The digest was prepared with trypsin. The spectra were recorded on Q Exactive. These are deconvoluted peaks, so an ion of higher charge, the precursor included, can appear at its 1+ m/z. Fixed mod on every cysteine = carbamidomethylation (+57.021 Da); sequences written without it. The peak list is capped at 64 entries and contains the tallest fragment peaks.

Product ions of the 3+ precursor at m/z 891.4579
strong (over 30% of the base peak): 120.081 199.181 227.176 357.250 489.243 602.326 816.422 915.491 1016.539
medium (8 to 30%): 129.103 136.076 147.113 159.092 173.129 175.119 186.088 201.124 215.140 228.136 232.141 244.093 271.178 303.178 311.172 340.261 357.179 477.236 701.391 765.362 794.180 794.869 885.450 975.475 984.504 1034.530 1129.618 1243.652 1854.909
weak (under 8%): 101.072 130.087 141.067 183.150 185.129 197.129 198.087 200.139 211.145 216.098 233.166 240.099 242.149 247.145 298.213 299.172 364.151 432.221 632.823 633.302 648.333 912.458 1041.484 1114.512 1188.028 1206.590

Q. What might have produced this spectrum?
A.
* LILACGGEAVNTTENLTVDVLGEAGR, probability 0.99

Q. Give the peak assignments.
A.
y1	175.119
y2	232.141
y3	303.178
y4	432.221
y5	489.243
y6	602.326
y7	701.391
y8	816.422
y9	915.491
y10	1016.539
y11	1129.618
b2	227.176
b3	340.261
b9	885.450
a2	199.181
int TV-CO	173.129
int LA	185.129
int LT-H2O	197.129
int NT-H2O	198.087
int NL-CO	200.139
int TV	201.124
int LT	215.140
int NT	216.098
int NL	228.136
int EN	244.093
int ILA	298.213
int ENL	357.179

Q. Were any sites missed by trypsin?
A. Zero missed sites.

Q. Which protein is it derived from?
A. T-complex protein 1, zeta subunit, putative (Tb11.02.0750, Q386I7), residues 330 to 355.

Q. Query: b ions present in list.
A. b2, b3 and b9.

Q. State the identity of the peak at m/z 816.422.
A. That's y8 at m/z 816.422, in other words the last 8 residues (DVLGEAGR), charge 1+.